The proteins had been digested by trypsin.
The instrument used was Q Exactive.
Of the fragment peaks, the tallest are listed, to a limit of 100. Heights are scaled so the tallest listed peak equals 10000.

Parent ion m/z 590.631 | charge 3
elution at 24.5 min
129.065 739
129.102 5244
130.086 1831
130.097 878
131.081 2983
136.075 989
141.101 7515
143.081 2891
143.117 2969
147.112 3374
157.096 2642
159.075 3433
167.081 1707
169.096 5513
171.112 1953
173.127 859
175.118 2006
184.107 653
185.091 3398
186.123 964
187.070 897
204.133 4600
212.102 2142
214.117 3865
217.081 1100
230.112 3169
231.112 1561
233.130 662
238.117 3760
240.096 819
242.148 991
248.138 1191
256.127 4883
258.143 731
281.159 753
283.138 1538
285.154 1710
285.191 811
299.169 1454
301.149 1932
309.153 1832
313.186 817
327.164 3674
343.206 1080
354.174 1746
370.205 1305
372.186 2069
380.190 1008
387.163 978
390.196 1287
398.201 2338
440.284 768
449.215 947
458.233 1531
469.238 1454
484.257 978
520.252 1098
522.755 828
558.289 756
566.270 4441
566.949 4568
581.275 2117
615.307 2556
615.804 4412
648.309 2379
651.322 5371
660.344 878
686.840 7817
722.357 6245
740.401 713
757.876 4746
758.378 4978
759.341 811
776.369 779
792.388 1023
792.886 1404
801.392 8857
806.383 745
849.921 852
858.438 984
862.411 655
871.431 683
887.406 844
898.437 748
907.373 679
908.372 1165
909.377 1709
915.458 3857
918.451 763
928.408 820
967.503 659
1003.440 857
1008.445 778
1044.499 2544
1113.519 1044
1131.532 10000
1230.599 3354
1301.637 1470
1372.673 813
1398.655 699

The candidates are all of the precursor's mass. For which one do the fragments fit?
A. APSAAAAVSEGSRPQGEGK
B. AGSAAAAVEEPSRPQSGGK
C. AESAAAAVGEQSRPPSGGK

Candidate A.

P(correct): 99%
Fragment annotation:
129.102,y1-H2O
130.086,y1-NH3
131.081,internal SA-CO
141.101,a2
143.081,internal AA
143.117,internal AV-CO
147.112,y1
157.096,internal PS-CO
159.075,internal SA
167.081,internal PS-H2O
169.096,b2
171.112,internal AV
185.091,internal PS
186.123,y2-H2O
187.070,internal EG
204.133,y2
212.102,internal SAA-H2O
214.117,internal AAA
217.081,internal SE
230.112,internal SAA
238.117,b3-H2O
242.148,internal AAV
256.127,b3
258.143,internal AVS
283.138,internal PQG
285.154,internal AAAA
299.169,a4
301.149,internal SAAA
309.153,b4-H2O
313.186,internal AAAV
327.164,b4
370.205,a5
372.186,y4-H2O
380.190,b5-H2O
390.196,y4
398.201,b5
458.233,y9++
469.238,b6
522.755,y10++
566.270,y11++
566.949,y18+++
615.307,y6
615.804,y12++
651.322,y13++
686.840,y14++
722.357,y15++
757.876,y16++
758.378,y16++ 13C
792.388,y17-H2O++
792.886,y17-NH3++
801.392,y17++
849.921,y18++
858.438,y8
898.437,y9-NH3
915.458,y9
1044.499,y10
1113.519,y11-H2O
1131.532,y11
1230.599,y12
1301.637,y13
1372.673,y14